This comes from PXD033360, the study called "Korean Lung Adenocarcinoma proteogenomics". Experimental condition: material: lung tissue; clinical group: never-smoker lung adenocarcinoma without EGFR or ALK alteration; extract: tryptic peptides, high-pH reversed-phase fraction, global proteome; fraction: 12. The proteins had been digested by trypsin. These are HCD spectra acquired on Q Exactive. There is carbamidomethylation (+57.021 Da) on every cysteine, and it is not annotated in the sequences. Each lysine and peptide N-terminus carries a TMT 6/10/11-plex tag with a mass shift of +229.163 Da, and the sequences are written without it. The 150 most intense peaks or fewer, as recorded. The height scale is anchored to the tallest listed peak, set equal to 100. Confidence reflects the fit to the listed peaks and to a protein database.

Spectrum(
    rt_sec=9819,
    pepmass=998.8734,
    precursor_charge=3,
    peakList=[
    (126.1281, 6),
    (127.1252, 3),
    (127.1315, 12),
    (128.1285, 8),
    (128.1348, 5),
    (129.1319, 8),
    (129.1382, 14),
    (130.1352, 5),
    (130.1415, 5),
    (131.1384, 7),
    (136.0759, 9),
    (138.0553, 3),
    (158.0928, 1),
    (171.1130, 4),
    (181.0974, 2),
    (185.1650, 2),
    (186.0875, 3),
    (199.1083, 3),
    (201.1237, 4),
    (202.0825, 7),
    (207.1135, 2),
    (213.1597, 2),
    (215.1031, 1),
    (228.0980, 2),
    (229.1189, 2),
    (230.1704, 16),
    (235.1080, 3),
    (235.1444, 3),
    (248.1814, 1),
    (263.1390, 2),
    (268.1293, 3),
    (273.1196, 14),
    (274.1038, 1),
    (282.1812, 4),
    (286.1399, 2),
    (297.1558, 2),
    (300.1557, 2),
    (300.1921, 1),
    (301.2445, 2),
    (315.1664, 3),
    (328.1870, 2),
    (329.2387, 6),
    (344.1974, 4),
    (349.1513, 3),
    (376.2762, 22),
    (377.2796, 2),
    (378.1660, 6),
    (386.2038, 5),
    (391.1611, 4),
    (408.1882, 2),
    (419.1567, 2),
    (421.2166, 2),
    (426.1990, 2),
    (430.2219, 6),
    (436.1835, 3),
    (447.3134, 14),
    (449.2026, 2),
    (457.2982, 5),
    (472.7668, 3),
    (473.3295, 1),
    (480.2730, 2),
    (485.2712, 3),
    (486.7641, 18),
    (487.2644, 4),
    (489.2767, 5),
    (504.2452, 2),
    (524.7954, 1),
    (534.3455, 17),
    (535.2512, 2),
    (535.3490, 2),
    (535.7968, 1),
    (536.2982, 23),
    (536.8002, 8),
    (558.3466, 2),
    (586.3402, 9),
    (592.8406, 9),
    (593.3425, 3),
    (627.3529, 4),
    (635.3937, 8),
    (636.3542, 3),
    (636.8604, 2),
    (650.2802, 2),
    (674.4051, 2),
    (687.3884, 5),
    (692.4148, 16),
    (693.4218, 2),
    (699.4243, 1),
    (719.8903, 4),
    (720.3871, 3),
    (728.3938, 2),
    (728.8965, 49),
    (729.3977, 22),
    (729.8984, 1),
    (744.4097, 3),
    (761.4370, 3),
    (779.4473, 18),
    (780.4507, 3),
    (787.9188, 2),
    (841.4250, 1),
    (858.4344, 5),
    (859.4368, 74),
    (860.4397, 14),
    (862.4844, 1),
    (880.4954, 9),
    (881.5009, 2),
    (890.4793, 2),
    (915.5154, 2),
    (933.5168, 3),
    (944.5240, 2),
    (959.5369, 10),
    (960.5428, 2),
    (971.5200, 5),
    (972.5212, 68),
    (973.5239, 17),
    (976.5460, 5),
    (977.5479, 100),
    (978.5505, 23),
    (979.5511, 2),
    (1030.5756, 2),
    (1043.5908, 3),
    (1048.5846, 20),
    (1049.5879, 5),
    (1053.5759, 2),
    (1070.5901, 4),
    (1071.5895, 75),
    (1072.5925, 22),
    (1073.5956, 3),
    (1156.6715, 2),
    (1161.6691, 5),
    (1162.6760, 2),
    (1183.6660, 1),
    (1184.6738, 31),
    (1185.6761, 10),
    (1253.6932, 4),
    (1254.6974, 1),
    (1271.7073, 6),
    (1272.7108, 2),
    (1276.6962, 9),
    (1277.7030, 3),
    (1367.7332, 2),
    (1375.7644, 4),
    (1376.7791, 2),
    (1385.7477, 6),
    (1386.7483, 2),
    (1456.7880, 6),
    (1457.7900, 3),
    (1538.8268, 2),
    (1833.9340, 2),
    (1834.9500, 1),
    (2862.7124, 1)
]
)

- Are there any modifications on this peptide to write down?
  None.

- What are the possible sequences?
  VQETGDIVISNAYVDLAPTSGTSAK
Certainty: 0.99

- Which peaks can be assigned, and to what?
  tag reporter (126.1281), tag reporter (127.1252), tag reporter (127.1315), tag reporter (128.1285), tag reporter (128.1348), tag reporter (129.1319), tag reporter (129.1382), tag reporter (130.1352), tag reporter (130.1415), tag reporter (131.1384), immonium Y (136.0759), NA-CO internal (158.0928), PT-CO internal (171.1130), PT-H2O internal (181.0974), IV-CO internal (185.1650), NA internal (186.0875), PT internal (199.1083), IS internal (201.1237), SN internal (202.0825), AY-CO internal (207.1135), IV internal (213.1597), VD internal (215.1031), DI internal (229.1189), whole tag (230.1704), AY internal (235.1080), YV-CO internal (235.1444), YV internal (263.1390), SNA internal (273.1196), TGD internal (274.1038), LAP internal (282.1812), GDI internal (286.1399), ISN-H2O internal (297.1558), DLA internal (300.1557), VIS internal (300.1921), a1 (301.2445), ISN internal (315.1664), DIV internal (328.1870), b1 (329.2387), NAY internal (349.1513), y1 (376.2762), y1 M+1 (377.2796), YVD internal (378.1660), ISNA internal (386.2038), SNAY internal (436.1835), y2 (447.3134), AYVD internal (449.2026), b2 (457.2982), y8-H2O++ (480.2730), y8++ (489.2767), y9++ (524.7954), y3 (534.3455), y3 M+1 (535.3490), a3 (558.3466), b3 (586.3402), y4 (635.3937), y5-H2O (674.4051), b4 (687.3884), y5 (692.4148), y5 M+1 (693.4218), b5 (744.4097), y6-H2O (761.4370), y6 (779.4473), y6 M+1 (780.4507), b6-H2O (841.4250), b6 (859.4368), b6 M+1 (860.4397), y7-H2O (862.4844), y7 (880.4954), y7 M+1 (881.5009), a7 (944.5240), y8-H2O (959.5369), y8-H2O M+1 (960.5428), b7 (972.5212), b7 M+1 (973.5239), y8 (977.5479), y8 M+1 (978.5505), y8 M+2 (979.5511), y9-H2O (1030.5756), a8 (1043.5908), y9 (1048.5846), y9 M+1 (1049.5879), b8-H2O (1053.5759), b8 (1071.5895), b8 M+1 (1072.5925), b8 M+2 (1073.5956), a9 (1156.6715), y10 (1161.6691), y10 M+1 (1162.6760), b9 (1184.6738), b9 M+1 (1185.6761), b10-H2O (1253.6932), b10-H2O M+1 (1254.6974), b10 (1271.7073), b10 M+1 (1272.7108), y11 (1276.6962), y11 M+1 (1277.7030), b11-H2O (1367.7332), y12 (1375.7644), y12 M+1 (1376.7791), b11 (1385.7477), b11 M+1 (1386.7483), b12 (1456.7880), b12 M+1 (1457.7900), y13 (1538.8268), b15 (1833.9340), b15 M+1 (1834.9500)

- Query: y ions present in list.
  y1, y2, y3, y4, y5, y6, y7, y8, y9, y10, y11, y12 and y13.